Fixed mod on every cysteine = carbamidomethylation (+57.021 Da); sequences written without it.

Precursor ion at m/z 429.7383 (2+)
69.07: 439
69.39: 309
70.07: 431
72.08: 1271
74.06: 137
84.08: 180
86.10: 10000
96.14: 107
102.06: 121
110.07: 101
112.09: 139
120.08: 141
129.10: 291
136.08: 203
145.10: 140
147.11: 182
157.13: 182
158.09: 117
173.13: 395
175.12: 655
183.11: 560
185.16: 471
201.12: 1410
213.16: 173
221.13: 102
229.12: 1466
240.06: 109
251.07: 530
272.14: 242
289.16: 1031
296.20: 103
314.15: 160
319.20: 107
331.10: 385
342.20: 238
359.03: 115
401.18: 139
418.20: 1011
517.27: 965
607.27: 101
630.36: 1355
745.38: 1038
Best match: IDLVENR (confidence 25%) or IDIVENR (confidence 25%) or LDLVENR (confidence 25%) or VELVENR (confidence 15%)
Observed mass: 857.462 Da
What each peak is (best match): immonium V 72.08, immonium L/I 86.10, immonium E 102.06, immonium R-NH3 112.09, y1-NH3 158.09, y1 175.12, internal-LV-CO 185.16, a2 201.12, internal-LV 213.16, b2 229.12, y2-NH3 272.14, y2 289.16, b3 342.20, y3-NH3 401.18, y3 418.20, y4 517.27, y5 630.36, y6 745.38

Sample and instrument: Sample conditions: organism: Heteractis magnifica; material: tentacle tissue. Proteins were subjected to digestion with trypsin. Peptides were fragmented with HCD and the spectra were recorded on Q Exactive.